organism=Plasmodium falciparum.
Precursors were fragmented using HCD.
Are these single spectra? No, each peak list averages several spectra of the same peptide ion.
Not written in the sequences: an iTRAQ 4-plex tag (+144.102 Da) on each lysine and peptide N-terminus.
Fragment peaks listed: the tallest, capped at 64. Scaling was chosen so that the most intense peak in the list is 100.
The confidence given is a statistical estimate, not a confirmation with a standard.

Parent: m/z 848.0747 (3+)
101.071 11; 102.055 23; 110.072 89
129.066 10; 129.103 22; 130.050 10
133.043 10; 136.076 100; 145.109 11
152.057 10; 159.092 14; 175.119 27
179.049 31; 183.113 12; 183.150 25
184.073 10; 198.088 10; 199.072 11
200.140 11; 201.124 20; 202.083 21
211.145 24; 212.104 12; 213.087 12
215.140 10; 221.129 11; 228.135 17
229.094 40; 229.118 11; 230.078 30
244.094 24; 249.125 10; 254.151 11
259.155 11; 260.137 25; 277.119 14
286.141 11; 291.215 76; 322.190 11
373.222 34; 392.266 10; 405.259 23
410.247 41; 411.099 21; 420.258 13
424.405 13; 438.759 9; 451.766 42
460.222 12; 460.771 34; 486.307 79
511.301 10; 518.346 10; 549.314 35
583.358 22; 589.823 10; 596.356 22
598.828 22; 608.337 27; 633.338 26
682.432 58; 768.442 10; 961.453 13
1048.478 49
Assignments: 175.119 is y1 +R; 322.190 is y2 +F; 549.314 is y4 +NI; 260.137 is b1 +D; 373.222 is b2 +I; 486.307 is b3 +L; 583.358 is b4 +P; 682.432 is b5 +V; 410.247 is b6(2+) +H; 460.771 is b7(2+) +T; 598.828 is b9(2+) +FE; 961.453 is y8-98; 1048.478 is y9-98; 451.766 is b7-18(2+); 589.823 is b9-18(2+); 633.338 is b10-18(2+); 183.113 is internal SL-18; 183.150 is internal LP-28; 184.073 is internal SN-18; 200.140 is internal NI-28; 201.124 is internal SL; 202.083 is internal SN; 211.145 is internal LP; 221.129 is internal TF-28; 228.135 is internal NI; 230.078 is internal ND; 249.125 is internal TF; 277.119 is internal FE; 102.055 is imm. E; 110.072 is imm. H; 145.109 is cleaved tag
Ranking:
1) DILPVHTFESLSNS(ph)NDNIFR, probability 90%
Elemental formula: C106[13C]3H169N29[15N]O38P
Theoretical neutral mass: 2541.2023 Da
Intensity explained: 57%